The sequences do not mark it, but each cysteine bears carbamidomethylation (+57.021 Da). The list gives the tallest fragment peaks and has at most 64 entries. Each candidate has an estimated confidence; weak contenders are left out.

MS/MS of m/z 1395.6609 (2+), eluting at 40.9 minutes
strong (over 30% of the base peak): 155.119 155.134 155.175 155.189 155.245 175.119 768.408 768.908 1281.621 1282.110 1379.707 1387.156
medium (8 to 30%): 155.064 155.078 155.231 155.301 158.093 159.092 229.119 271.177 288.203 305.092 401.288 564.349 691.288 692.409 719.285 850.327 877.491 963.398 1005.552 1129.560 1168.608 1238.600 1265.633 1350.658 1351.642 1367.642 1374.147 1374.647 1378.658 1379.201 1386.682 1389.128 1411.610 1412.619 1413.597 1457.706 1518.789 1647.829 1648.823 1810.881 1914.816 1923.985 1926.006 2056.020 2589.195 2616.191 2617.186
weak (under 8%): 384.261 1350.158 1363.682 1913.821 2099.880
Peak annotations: y1 +R at 175.119, y2 +L at 288.203, y3 +L at 401.288, y4 +Y at 564.349, y5 +Q at 692.409, y7 +GQ at 877.491, y8 +Q at 1005.552, y9 +Y at 1168.608, y11 +PN at 1379.707, y12^2 +R at 768.408, y17^2 at 1129.560, y20^2 +SGC at 1281.621, b2 +VE at 229.119, b6 at 719.285, b7 +M at 850.327, b8 +L at 963.398, b11 +YER at 1411.610, b15 at 1913.821, b21 at 2616.191, y1-17 at 158.093, y2-17 at 271.177, y3-17 at 384.261, y10-17 at 1265.633, y12-17 at 1518.789, y13-17 at 1647.829, y14-17 at 1810.881, y15-17 at 1923.985, a6 at 691.288, p-17^2 at 1387.156, int SGC at 305.092, W immonium at 159.092, y12^2+i at 768.908, b11+i at 1412.619, y13-17+i at 1648.823, b15+i at 1914.816, b21+i at 2617.186
Likeliest peptide: VESGCWMLYERPNYQGQQYLLR
Chance of being right: 0.99
Chemical formula: C124H184N34O36S2
Matched intensity: 54%
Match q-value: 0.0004
Source protein: Gamma-crystallin C (CRYGC, P07315)
Protein positions: 38-59
Taxon: Homo sapiens
Precursor neutral mass: 2789.307 Da

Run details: In terms of species, the sample is from Homo sapiens. Experimental condition: material: lens fiber cells; extract: urea-insoluble fraction. Protein digestion was performed with trypsin. Instrument: Q Exactive (fragmentation by HCD).